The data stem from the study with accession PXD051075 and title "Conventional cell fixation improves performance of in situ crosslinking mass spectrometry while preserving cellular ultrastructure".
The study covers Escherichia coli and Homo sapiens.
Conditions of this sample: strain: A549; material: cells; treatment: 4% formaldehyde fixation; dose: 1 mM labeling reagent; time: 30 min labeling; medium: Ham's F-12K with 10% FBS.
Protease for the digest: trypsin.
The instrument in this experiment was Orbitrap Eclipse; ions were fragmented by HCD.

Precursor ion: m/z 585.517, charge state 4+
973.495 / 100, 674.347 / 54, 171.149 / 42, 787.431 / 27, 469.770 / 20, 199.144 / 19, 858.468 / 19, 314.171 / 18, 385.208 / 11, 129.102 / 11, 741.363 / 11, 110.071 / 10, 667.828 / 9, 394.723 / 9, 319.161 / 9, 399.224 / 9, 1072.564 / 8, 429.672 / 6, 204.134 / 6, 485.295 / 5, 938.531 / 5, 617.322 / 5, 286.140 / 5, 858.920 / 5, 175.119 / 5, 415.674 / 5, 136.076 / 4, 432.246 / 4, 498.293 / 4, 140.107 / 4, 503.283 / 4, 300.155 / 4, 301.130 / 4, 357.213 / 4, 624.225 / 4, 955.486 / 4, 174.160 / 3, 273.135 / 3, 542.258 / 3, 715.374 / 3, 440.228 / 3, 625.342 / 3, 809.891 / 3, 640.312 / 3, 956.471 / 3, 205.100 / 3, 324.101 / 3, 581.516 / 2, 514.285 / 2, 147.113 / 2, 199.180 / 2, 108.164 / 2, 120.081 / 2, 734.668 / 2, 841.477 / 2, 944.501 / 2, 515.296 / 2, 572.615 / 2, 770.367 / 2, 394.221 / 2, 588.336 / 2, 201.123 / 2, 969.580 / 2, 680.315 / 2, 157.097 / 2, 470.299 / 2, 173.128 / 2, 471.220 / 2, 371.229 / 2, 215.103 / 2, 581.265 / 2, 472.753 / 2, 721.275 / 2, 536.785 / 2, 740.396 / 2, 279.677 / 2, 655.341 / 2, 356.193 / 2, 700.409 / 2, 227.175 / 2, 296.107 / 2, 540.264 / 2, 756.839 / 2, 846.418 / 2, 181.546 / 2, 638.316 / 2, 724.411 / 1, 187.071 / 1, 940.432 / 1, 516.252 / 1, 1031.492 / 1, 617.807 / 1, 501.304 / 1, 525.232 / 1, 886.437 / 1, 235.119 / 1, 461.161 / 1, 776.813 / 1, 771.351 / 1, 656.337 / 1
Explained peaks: y1 +R = 175.119, y4++ +NIR = 279.677, y6++ +TE = 394.723, y11++ = 667.828, y12++ +F = 741.363, y13++ +H = 809.891, y13+++ = 540.264, y14+++ +P = 572.615, y16+++ +C[Carbamidomethyl]Y = 680.315, y17+++ +Y = 734.668, b2 +HY = 301.130, b3 +C[Carbamidomethyl] = 461.161, b4 +Y = 624.225, b5 +P = 721.275, b6++ +H = 429.672, y7-NH3 = 886.437, a2 = 273.135, p-NH3++++ = 581.265, imm(H) = 110.071, imm(F) = 120.081, imm(Y) = 136.076, p-NH3++++ isotope = 581.516
Best hit: HYC[Carbamidomethyl]YPHFTC[Carbamidomethyl]AVDTENIRR
How sure: 0.90
Matched intensity: 15%
Bonds covered: 10 of 17
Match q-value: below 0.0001
Order taken from the database: T8-D12, T13-E14, N15-R17
Likely also present: VVDALGNAIDGK [z=2] - y1 = 147.113, b2 = 199.144, y2 = 204.134, b3 = 314.171, y3 = 319.161, b4 = 385.208, y4 = 432.246, b5 = 498.293, y5 = 503.283, y6 = 617.322, y7 = 674.347, b8 = 740.396, y8 = 787.431, y9 = 858.468, y10 = 973.495, y11 = 1072.564